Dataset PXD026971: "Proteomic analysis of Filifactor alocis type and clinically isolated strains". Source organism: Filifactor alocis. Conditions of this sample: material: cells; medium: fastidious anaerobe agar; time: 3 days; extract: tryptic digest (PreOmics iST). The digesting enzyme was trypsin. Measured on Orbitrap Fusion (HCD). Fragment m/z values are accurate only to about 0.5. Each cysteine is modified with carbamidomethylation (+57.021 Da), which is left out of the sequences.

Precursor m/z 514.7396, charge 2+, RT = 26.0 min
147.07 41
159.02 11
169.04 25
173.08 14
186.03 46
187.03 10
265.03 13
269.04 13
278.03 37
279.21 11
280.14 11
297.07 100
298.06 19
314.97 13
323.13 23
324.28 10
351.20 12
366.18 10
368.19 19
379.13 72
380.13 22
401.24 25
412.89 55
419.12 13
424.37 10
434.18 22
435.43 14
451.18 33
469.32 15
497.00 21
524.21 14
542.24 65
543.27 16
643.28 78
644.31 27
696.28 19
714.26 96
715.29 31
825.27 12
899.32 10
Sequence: EGQATYTMK
Assignment confidence: 99%
Modifications: none | Elemental formula: C43H69N11O16S | Precursor mass error: +0.2 ppm | Intensity explained: 64% | Backbone bonds with an ion: 8 of 8 | Protein match: Copper amine oxidase-like N-terminal domain-containing protein (HMPREF0389_01643, D6GU53) | Measured neutral mass: 1027.465 Da
Fragment ions:
m/z 147.07: y1
m/z 159.02: a2
m/z 169.04: b2-H2O
m/z 187.03: b2
m/z 278.03: y2
m/z 297.07: b3-H2O
m/z 314.97: b3
m/z 368.19: b4-H2O
m/z 379.13: y3
m/z 380.13: y3 M+1
m/z 524.21: y4-H2O
m/z 542.24: y4
m/z 543.27: y4 M+1
m/z 643.28: y5
m/z 644.31: y5 M+1
m/z 696.28: y6-H2O
m/z 714.26: y6
m/z 715.29: y6 M+1
m/z 899.32: y8